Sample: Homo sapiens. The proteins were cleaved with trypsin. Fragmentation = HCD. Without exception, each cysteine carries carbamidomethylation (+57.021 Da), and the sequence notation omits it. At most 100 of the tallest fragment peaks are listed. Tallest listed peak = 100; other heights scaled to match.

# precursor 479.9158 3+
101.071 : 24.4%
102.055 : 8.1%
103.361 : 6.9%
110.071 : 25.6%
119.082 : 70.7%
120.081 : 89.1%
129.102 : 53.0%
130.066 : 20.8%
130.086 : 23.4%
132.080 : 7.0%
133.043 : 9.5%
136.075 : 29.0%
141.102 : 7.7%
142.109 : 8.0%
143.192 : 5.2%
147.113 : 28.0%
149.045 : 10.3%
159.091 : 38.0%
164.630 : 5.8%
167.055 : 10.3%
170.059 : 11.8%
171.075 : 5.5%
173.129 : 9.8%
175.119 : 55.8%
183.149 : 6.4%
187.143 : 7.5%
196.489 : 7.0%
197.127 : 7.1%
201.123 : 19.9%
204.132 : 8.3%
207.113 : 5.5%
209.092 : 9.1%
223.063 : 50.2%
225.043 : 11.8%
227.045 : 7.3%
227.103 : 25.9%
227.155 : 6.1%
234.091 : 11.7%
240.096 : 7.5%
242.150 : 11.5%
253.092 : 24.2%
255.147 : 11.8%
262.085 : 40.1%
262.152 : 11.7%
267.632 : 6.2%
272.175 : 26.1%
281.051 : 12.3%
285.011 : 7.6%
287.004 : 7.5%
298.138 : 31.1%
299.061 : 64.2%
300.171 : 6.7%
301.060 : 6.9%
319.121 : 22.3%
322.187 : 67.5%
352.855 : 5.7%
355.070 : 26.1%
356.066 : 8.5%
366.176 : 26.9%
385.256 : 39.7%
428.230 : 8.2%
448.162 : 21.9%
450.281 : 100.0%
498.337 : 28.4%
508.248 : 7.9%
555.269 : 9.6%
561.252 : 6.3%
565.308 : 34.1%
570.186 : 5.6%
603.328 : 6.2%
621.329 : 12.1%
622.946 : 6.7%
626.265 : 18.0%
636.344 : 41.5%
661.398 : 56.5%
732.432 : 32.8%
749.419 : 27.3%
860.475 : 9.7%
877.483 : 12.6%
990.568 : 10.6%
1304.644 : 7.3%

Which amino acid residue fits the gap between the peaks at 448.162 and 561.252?
Subtraction gives 113.090, which matches the residue mass of leucine or isoleucine (L/I) (113.084).

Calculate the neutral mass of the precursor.
1436.726 Da [(m/z − 1.00728) × 3].

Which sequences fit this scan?
TCWLQLADFRK
Confidence in the match: very high

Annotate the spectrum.
450.281: y3, 120.081: immonium F, 129.102: y1-H2O, 636.344: y5, 262.085: b2, 159.091: immonium W, 565.308: y4, 147.113: y1, 749.419: y6, 101.071: immonium Q, 130.086: y1-NH3, 448.162: b3, 877.483: y7, 234.091: a2, 990.568: y8, 133.043: immonium C(cam), 428.230: internal WLQ, 561.252: b4

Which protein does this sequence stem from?
Protein Wnt-5a (WNT5A, P41221), residues 251 to 261.

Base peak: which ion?
Identity of m/z 450.281: y3 - the last 3 residues (FRK), charge 1+.